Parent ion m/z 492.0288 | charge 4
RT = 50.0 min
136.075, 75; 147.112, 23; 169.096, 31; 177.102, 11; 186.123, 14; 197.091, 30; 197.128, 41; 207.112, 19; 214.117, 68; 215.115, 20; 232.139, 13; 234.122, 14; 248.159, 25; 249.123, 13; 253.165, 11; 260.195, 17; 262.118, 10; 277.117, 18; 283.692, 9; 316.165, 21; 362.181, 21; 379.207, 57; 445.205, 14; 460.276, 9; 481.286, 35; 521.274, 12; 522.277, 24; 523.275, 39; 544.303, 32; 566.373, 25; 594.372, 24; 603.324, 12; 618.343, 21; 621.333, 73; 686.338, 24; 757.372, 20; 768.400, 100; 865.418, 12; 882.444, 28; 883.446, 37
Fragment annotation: 147.11 = y1, 232.14 = b5-H2O²⁺, 253.17 = b2-NH3, 260.20 = y2, 460.28 = y4, 481.29 = b5, 544.30 = b11²⁺, 566.37 = a6, 594.37 = b6, 618.34 = y6
Proposed sequence: LRPGGILAGHDFLSAAEIK
ID confidence: 90%
Modified residues: none
Molecular formula: C89H145N25O25
Mass error: +0.9 ppm
Source protein: Methyltransferase (PTTT1_LOCUS54342, A0A8J9SJD4)
Location: 198-216
Precursor neutral mass: 1964.086 Da
Residues whose order the peaks leave open: L1-G5, L7-D11, F12-L13, S14-A15, A16-E17

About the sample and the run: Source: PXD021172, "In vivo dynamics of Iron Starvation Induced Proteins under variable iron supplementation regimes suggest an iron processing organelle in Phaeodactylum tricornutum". Taxonomy: Phaeodactylum tricornutum. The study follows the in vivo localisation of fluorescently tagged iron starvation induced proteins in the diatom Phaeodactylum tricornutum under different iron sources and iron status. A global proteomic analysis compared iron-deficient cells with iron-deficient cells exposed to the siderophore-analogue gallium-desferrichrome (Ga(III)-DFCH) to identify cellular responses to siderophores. Protease for the digest: trypsin. Spectra were acquired on Q Exactive Plus.